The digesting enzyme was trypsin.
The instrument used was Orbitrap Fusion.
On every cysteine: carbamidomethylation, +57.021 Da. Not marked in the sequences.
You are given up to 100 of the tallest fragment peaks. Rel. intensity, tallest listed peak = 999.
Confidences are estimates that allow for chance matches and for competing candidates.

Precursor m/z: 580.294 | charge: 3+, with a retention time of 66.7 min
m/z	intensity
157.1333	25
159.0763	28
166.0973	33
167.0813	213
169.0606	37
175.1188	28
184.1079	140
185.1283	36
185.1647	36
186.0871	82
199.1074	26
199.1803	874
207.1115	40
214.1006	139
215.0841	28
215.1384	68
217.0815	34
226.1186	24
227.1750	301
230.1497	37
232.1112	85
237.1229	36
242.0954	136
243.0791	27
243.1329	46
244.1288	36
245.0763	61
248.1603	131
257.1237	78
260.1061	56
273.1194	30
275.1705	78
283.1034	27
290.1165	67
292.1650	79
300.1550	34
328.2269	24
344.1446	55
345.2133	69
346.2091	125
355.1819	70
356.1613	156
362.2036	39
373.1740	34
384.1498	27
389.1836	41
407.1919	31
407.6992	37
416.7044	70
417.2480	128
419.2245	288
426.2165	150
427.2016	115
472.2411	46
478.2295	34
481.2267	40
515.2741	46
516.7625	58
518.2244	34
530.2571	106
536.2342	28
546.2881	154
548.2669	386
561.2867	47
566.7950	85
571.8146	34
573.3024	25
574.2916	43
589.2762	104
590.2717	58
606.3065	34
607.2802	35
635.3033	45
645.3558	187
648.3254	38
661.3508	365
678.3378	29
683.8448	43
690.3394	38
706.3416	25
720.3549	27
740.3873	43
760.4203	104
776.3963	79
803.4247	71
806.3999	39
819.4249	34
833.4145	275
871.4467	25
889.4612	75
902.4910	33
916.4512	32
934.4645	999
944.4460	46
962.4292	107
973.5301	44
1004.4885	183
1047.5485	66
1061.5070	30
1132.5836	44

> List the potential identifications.
QMLAYKDEVIEGNTK, probability 99%

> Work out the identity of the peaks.
248.1603 -> y2 +TK, 362.2036 -> y3 +N, 419.2245 -> y4 +G, 548.2669 -> y5 +E, 661.3508 -> y6 +I, 760.4203 -> y7 +V, 889.4612 -> y8 +E, 1004.4885 -> y9 +D, 1132.5836 -> y10 +K, 566.7950 -> y10^2, 648.3254 -> y11^2 +Y, 683.8448 -> y12^2 +A, 740.3873 -> y13^2 +L, 260.1061 -> b2 +QM, 230.1497 -> y2-18, 530.2571 -> y5-18, 871.4467 -> y8-18, 242.0954 -> b2-18, 243.0791 -> b2-17, 355.1819 -> b3-18, 356.1613 -> b3-17, 426.2165 -> b4-18, 427.2016 -> b4-17, 589.2762 -> b5-18, 416.7044 -> b7-18^2, 962.4292 -> b8-17, 481.2267 -> b8-18^2, 232.1112 -> a2, 574.2916 -> prec-18^3, 273.1194 -> internal GNT, 300.1550 -> internal IEG, 344.1446 -> internal DEV, 373.1740 -> internal KDE, 407.1919 -> internal YKD, 472.2411 -> internal KDEV, 478.2295 -> internal AYKD, 536.2342 -> internal YKDE
Apparently also in the isolation window: GQAVLDDTALR/2 at m/z 579.81, with 175.1188 -> y1, 186.0871 -> b2, 257.1237 -> b3, 690.3394 -> y6, 803.4247 -> y7, 902.4910 -> y8, 973.5301 -> y9